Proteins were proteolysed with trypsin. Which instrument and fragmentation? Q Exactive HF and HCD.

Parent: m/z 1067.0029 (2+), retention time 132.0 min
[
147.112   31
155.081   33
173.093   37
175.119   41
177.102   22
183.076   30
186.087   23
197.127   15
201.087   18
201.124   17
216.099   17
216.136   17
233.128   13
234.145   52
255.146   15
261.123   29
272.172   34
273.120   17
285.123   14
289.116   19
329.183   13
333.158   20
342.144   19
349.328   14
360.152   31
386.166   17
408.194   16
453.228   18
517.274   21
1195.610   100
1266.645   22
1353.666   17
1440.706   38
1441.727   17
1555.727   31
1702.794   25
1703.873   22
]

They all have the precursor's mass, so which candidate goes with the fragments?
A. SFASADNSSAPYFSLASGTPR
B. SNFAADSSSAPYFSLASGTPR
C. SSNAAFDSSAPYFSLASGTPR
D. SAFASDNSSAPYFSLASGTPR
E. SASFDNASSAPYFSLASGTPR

Choice C (SSNAAFDSSAPYFSLASGTPR).

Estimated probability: 99%
Fragment ions:
175.119,y1+
186.087,int. NA
201.124,int. SL
216.099,int. ASG
255.146,y2-NH3+
261.123,a3+
272.172,y2+
273.120,int. SNA
289.116,b3+
329.183,int. LASG
342.144,b4-H2O+
360.152,b4+
408.194,int. PYF
517.274,y5+
1195.610,y11+
1266.645,y12+
1353.666,y13+
1440.706,y14+
1555.727,y15+
1702.794,y16+